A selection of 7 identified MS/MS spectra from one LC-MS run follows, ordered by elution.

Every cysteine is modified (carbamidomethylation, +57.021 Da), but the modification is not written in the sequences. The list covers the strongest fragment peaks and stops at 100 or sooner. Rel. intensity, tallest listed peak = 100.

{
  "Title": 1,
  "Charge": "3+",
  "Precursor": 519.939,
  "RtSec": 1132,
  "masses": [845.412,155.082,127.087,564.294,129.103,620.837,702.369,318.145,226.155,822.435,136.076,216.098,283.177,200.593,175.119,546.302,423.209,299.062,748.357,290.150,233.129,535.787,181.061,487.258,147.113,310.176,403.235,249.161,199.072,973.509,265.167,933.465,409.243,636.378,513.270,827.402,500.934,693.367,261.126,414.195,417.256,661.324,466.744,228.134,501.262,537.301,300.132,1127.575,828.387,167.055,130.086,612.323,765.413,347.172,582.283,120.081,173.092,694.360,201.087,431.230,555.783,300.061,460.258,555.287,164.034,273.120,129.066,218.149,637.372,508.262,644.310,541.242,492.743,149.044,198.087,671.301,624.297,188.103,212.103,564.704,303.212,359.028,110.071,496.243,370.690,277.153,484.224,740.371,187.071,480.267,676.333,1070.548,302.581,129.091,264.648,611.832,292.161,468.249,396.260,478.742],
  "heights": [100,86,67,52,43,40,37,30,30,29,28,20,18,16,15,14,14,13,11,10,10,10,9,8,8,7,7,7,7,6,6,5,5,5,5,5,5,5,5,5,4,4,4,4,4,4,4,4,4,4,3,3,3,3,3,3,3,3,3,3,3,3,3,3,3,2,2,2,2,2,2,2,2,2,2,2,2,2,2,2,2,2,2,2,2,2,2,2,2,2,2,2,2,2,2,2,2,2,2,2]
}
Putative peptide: GPYLGPKPSDENKR
Posterior probability: 0.99
Chemical formula: C68H108N20O22 | Calculated monoisotopic mass: 1556.7947 Da | Backbone bonds with an ion: 13 of 13 | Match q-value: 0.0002
What each peak is:
m/z 175.119: y1
m/z 303.212: y2
m/z 417.256: y3
m/z 546.302: y4
m/z 661.324: y5
m/z 748.357: y6
m/z 845.412: y7
m/z 423.209: y7^2
m/z 973.509: y8
m/z 487.258: y8^2
m/z 535.787: y9^2
m/z 1127.575: y10
m/z 564.294: y10^2
m/z 620.837: y11^2
m/z 702.369: y12^2
m/z 500.934: y13^3
m/z 155.082: b2
m/z 318.145: b3
m/z 431.230: b4
m/z 264.648: y4-H2O^2
m/z 827.402: y7-H2O
m/z 828.387: y7-NH3
m/z 478.742: y8-NH3^2
m/z 555.287: y10-H2O^2
m/z 555.783: y10-NH3^2
m/z 611.832: y11-H2O^2
m/z 612.323: y11-NH3^2
m/z 693.367: y12-H2O^2
m/z 300.132: b3-H2O
m/z 127.087: a2
m/z 290.150: a3
m/z 403.235: a4
m/z 226.155: internal PK
m/z 233.129: internal PY-CO
m/z 249.161: internal YL-CO
m/z 261.126: internal PY
m/z 277.153: internal YL
m/z 283.177: internal GPK
m/z 396.260: internal LGPK
m/z 671.301: internal PSDENK
m/z 136.076: imm Y

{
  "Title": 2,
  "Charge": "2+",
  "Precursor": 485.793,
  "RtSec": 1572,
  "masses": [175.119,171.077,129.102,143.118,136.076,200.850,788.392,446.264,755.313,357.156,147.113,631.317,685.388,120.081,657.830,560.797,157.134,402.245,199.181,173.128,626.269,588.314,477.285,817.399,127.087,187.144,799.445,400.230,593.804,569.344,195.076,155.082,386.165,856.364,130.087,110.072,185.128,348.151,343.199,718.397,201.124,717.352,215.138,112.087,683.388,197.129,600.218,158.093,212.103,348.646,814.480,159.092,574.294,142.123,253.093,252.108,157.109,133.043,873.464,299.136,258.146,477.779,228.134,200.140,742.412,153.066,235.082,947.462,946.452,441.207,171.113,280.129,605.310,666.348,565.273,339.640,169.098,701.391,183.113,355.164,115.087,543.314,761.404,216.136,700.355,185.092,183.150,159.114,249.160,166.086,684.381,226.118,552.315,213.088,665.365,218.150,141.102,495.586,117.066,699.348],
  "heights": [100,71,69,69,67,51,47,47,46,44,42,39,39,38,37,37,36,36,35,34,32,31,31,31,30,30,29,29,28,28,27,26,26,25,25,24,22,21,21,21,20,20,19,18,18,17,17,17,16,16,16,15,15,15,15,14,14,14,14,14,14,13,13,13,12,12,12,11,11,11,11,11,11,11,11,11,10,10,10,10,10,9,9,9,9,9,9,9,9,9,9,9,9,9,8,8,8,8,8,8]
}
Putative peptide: RILADNLR
Posterior probability: 0.90
Chemical formula: C41H75N15O12 | Calculated monoisotopic mass: 969.5720 Da | Backbone bonds with an ion: 6 of 7 | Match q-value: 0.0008
What each peak is:
m/z 175.119: y1
m/z 402.245: y3
m/z 588.314: y5
m/z 701.391: y6
m/z 814.480: y7
m/z 569.344: b5
m/z 683.388: b6
m/z 157.109: y1-H2O
m/z 158.093: y1-NH3
m/z 684.381: y6-NH3
m/z 552.315: b5-NH3
m/z 665.365: b6-H2O
m/z 666.348: b6-NH3
m/z 477.285: precursor-NH3^2
m/z 112.087: imm R-NH3

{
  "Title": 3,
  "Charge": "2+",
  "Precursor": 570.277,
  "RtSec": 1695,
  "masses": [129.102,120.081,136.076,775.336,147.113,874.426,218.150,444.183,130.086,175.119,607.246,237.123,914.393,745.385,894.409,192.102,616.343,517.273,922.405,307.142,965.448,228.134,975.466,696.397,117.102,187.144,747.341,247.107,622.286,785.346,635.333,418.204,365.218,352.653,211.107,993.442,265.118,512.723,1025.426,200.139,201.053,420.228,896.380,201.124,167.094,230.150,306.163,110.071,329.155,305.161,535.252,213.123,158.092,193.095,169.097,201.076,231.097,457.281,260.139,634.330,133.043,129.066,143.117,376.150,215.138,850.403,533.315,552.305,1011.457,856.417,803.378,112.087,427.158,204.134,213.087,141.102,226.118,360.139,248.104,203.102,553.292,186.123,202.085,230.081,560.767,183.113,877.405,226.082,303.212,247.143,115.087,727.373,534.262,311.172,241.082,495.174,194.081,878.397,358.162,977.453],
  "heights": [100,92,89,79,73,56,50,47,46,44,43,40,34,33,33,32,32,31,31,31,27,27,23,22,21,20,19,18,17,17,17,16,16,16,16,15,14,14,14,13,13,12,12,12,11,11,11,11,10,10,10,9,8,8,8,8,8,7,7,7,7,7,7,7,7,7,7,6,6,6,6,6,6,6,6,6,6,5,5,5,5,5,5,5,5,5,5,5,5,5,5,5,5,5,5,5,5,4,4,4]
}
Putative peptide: RGDDYPAFAK
Posterior probability: 0.99
Chemical formula: C51H74N14O16 | Calculated monoisotopic mass: 1138.5407 Da | Backbone bonds with an ion: 7 of 9 | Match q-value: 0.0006
What each peak is:
m/z 147.113: y1
m/z 218.150: y2
m/z 365.218: y3
m/z 329.155: b3
m/z 444.183: b4
m/z 607.246: b5
m/z 352.653: b6^2
m/z 775.336: b7
m/z 922.405: b8
m/z 993.442: b9
m/z 129.102: y1-H2O
m/z 130.086: y1-NH3
m/z 200.139: y2-H2O
m/z 201.124: y2-NH3
m/z 427.158: b4-NH3
m/z 747.341: a7
m/z 894.409: a8
m/z 965.448: a9
m/z 376.150: internal DYP
m/z 112.087: imm R-NH3
m/z 120.081: imm F
m/z 136.076: imm Y
Probably co-isolated: VQEYSDICK [z=2] - b2 228.134, y2 307.142, y3 420.228, y4 535.252, y5 622.286, y6 785.346, y7 914.393

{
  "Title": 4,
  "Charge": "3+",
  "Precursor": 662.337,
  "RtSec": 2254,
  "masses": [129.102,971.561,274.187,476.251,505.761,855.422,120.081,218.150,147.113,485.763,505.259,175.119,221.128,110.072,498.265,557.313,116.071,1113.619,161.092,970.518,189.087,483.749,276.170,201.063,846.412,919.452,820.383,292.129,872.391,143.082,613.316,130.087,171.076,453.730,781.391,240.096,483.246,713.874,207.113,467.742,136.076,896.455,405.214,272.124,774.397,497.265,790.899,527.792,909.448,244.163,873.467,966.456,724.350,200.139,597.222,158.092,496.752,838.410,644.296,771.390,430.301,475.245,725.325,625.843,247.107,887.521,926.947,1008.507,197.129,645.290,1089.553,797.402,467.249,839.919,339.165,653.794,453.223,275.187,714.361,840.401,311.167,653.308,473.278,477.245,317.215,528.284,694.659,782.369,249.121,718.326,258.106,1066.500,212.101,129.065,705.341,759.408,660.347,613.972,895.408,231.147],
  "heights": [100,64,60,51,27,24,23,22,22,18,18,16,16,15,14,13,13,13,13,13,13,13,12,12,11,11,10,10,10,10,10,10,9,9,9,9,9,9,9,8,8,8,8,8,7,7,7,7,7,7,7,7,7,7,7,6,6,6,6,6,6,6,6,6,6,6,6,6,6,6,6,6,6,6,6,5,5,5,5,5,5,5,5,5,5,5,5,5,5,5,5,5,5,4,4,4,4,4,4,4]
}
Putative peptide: FKENSEHPEKVDDLVAK
Posterior probability: 0.99
Chemical formula: C87H137N23O30 | Calculated monoisotopic mass: 1983.9902 Da | Backbone bonds with an ion: 11 of 16 | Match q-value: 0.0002
What each peak is:
m/z 147.113: y1
m/z 218.150: y2
m/z 317.215: y3
m/z 430.301: y4
m/z 660.347: y6
m/z 887.521: y8
m/z 1113.619: y10
m/z 557.313: y10^2
m/z 625.843: y11^2
m/z 790.899: y14^2
m/z 855.422: y15^2
m/z 613.316: y16^3
m/z 276.170: b2
m/z 405.214: b3
m/z 872.391: b7
m/z 129.102: y1-H2O
m/z 130.087: y1-NH3
m/z 200.139: y2-H2O
m/z 846.412: y15-H2O^2
m/z 110.072: imm H
m/z 120.081: imm F

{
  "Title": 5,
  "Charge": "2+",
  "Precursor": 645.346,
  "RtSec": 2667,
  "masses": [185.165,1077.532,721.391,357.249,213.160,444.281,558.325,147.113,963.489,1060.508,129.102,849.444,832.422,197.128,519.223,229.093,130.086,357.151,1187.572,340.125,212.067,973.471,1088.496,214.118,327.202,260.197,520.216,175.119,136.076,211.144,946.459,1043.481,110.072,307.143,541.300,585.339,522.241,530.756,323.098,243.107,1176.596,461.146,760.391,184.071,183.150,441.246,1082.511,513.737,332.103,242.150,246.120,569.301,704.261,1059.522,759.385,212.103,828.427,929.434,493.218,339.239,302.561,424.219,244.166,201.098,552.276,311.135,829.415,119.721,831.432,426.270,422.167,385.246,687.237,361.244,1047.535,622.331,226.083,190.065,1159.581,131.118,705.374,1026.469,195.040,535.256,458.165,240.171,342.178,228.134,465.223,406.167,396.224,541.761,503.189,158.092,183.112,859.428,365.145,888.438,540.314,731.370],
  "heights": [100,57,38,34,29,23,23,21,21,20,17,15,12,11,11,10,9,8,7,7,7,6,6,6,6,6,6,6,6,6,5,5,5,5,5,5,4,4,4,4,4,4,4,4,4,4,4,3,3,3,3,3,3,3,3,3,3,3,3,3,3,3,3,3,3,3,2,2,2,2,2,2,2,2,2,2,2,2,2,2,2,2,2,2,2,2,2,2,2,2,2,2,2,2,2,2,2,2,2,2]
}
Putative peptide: LVNNQYNSPLK
Posterior probability: 0.99
Chemical formula: C57H92N16O18 | Calculated monoisotopic mass: 1288.6776 Da | Backbone bonds with an ion: 10 of 10 | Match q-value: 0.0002
What each peak is:
m/z 147.113: y1
m/z 260.197: y2
m/z 357.249: y3
m/z 444.281: y4
m/z 558.325: y5
m/z 721.391: y6
m/z 849.444: y7
m/z 963.489: y8
m/z 1077.532: y9
m/z 1176.596: y10
m/z 213.160: b2
m/z 327.202: b3
m/z 441.246: b4
m/z 569.301: b5
m/z 129.102: y1-H2O
m/z 130.086: y1-NH3
m/z 339.239: y3-H2O
m/z 426.270: y4-H2O
m/z 540.314: y5-H2O
m/z 541.300: y5-NH3
m/z 831.432: y7-H2O
m/z 832.422: y7-NH3
m/z 946.459: y8-NH3
m/z 1059.522: y9-H2O
m/z 1060.508: y9-NH3
m/z 530.756: y9-NH3^2
m/z 1159.581: y10-NH3
m/z 424.219: b4-NH3
m/z 552.276: b5-NH3
m/z 185.165: a2
m/z 183.150: internal PL-CO
m/z 201.098: internal NN-CO
m/z 211.144: internal PL
m/z 214.118: internal VN
m/z 229.093: internal NN
m/z 243.107: internal NQ
m/z 357.151: internal NNQ
m/z 365.145: internal YNS
m/z 520.216: internal NNQY
m/z 136.076: imm Y

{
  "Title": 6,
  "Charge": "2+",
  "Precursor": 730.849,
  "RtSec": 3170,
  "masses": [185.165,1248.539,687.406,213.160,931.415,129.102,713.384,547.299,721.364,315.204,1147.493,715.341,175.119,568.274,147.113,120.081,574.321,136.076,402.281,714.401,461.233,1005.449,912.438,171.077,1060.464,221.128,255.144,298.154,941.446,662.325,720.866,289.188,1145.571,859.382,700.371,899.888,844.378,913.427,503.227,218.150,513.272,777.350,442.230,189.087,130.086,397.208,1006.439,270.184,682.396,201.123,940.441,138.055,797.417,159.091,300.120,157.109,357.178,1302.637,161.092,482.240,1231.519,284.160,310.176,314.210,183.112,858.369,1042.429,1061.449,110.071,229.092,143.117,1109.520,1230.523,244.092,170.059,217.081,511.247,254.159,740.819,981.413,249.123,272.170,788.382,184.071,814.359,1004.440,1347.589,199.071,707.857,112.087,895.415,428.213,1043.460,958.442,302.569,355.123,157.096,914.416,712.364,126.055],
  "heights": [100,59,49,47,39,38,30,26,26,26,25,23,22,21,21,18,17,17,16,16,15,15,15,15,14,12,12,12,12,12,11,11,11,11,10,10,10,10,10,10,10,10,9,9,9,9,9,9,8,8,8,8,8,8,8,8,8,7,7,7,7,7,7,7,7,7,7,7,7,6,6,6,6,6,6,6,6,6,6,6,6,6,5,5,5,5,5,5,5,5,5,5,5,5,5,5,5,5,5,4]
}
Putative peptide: IVTSESEFGNSYK
Posterior probability: 0.99
Chemical formula: C64H97N15O24 | Calculated monoisotopic mass: 1459.6831 Da | Backbone bonds with an ion: 11 of 12 | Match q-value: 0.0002
What each peak is:
m/z 147.113: y1
m/z 310.176: y2
m/z 397.208: y3
m/z 511.247: y4
m/z 568.274: y5
m/z 715.341: y6
m/z 844.378: y7
m/z 931.415: y8
m/z 1060.464: y9
m/z 1147.493: y10
m/z 1248.539: y11
m/z 213.160: b2
m/z 314.210: b3
m/z 129.102: y1-H2O
m/z 130.086: y1-NH3
m/z 1230.523: y11-H2O
m/z 1231.519: y11-NH3
m/z 185.165: a2
m/z 120.081: imm F
m/z 136.076: imm Y

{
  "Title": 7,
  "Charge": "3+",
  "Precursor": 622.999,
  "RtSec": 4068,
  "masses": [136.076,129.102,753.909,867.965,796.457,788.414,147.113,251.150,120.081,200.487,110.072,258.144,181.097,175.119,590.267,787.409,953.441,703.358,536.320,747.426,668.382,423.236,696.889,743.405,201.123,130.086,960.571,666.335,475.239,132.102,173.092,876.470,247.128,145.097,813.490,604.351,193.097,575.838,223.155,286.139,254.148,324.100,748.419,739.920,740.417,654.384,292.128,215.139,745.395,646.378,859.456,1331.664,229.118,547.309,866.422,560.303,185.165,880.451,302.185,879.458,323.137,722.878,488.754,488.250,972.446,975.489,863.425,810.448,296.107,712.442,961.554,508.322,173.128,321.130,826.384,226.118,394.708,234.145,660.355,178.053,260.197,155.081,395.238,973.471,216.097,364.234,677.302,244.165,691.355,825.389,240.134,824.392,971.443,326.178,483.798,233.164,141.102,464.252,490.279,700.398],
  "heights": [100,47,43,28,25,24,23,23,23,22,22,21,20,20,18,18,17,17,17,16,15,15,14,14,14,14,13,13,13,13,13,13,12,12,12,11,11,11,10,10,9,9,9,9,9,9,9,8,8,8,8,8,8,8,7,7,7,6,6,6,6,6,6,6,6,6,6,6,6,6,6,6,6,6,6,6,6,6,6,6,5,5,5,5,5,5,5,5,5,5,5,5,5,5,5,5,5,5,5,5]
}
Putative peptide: TALHLPDDKETVESAIK
Posterior probability: 0.99
Chemical formula: C81H135N21O29 | Calculated monoisotopic mass: 1865.9735 Da | Backbone bonds with an ion: 11 of 16 | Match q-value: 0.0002
What each peak is:
m/z 147.113: y1
m/z 260.197: y2
m/z 547.309: y5
m/z 646.378: y6
m/z 747.426: y7
m/z 876.470: y8
m/z 560.303: y10^2
m/z 1331.664: y12
m/z 666.335: y12^2
m/z 722.878: y13^2
m/z 173.092: b2
m/z 423.236: b4
m/z 536.320: b5
m/z 863.425: b8
m/z 129.102: y1-H2O
m/z 130.086: y1-NH3
m/z 201.123: y4-NH3^2
m/z 155.081: b2-H2O
m/z 145.097: a2
m/z 395.238: a4
m/z 508.322: a5
m/z 110.072: imm H

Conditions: Origin (species): Tenebrio molitor. The study profiles the proteomes of adult yellow mealworm gonads to follow reproductive ageing. Ovaries and testes were taken from one eclosion cohort at 1, 20 and 50 days after eclosion: newly emerged adults, peak oviposition and post-peak. Conditions of this sample: material: ovary; time: 1 days post-eclosion. The peptides come from proteins digested with trypsin. These are HCD spectra acquired on Q Exactive HF.